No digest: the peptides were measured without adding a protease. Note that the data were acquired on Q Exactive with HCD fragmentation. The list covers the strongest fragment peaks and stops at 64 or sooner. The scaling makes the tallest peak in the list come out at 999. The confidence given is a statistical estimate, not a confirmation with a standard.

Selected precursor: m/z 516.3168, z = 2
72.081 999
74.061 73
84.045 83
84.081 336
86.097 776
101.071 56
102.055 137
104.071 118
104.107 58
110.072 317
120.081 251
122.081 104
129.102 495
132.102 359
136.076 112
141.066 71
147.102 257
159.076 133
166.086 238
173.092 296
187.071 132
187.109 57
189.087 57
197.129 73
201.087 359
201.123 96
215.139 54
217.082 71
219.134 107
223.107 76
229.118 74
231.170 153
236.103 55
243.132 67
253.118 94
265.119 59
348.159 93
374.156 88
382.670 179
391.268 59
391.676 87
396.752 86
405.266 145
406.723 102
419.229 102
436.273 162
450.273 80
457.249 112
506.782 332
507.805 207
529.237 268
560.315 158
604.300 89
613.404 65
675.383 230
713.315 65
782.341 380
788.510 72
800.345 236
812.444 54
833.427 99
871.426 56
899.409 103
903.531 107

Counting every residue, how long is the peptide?
The peptide is 9 residues long.

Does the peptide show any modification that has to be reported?
None to report.

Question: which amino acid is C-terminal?
Phenylalanine (F).

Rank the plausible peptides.
KDKKLPVGF [very high]

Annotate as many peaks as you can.
ion	m/z
V immonium	72.081
K-NH3 immonium	84.081
L/I immonium	86.097
F immonium	120.081
y(1)	166.086
y(2)	223.107
b(7)-NH3++	396.752
b(7)++	405.266
y(4)	419.229
parent-NH3++	507.805
b(5)	613.404
y(7)	788.510
y(8)	903.531

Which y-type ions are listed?
y1, y2, y4, y7 and y8.

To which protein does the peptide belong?
Hexokinase-1 (HK1, P19367), residues 144 to 152.

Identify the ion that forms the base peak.
For m/z 72.081, the assignment is V immonium: the immonium ion of valine.

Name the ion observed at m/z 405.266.
Ion b(7)++ is the peak at m/z 405.266: the first 7 residues (KDKKLPV), charge 2+.